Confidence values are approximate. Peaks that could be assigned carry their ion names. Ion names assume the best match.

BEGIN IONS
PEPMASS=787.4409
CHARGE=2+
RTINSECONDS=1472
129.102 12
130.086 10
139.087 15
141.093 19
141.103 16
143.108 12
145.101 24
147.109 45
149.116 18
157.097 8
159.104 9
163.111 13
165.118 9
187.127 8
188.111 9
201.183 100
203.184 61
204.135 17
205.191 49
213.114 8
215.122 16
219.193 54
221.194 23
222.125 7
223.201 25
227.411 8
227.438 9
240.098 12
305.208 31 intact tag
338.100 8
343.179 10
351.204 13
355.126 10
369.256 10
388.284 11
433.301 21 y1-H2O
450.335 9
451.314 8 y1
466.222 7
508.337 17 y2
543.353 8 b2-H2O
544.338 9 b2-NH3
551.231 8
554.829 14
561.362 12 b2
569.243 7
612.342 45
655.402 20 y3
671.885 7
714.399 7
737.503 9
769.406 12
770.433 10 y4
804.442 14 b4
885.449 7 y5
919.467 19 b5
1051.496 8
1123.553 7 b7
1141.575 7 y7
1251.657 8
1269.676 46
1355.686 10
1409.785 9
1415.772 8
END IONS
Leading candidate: K(itraq8)QQDDFGK(itraq8) - 0.80; else (itraq8)-KQQDDFGK(itraq8) - 0.10
The site of the modification is ambiguous.

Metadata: This one is from Capra hircus. Protease: trypsin. MS used: Q Exactive HF.